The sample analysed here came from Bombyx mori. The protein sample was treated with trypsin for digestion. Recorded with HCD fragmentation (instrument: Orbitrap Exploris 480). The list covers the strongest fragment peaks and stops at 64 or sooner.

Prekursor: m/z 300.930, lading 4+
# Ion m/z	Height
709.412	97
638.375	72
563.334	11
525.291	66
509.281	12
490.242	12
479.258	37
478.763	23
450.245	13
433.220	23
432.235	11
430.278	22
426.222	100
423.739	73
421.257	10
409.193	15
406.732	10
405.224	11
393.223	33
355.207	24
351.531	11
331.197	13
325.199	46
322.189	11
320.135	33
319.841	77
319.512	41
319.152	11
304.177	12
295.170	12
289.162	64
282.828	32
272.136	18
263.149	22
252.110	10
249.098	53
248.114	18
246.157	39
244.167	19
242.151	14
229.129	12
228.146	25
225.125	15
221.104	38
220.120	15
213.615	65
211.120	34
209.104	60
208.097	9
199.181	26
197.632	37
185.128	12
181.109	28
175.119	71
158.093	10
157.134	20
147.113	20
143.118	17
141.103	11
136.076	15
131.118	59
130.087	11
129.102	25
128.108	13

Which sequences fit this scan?
LLQHALVHNR
Certainty: high, 98%
Competing matches: n/a

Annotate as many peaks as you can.
157.13: AL-28 internal, 158.09: y1-17, 175.12: y1, 181.11: HA-28 internal, 185.13: AL internal, 199.18: a2, 209.10: HA internal, 213.62: y3^2+, 242.15: LQ internal, 252.11: HN internal, 263.15: y4^2+, 272.14: y2-17, 282.83: y7^3+, 289.16: y2, 322.19: HAL internal, 355.21: y6^2+, 409.19: y3-17, 421.26: HALV internal, 423.74: y7^2+, 426.22: y3, 450.25: LQHA internal, 479.26: y8-17^2+, 525.29: y4, 563.33: b5, 638.38: y5, 709.41: y6

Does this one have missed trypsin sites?
Zero missed sites.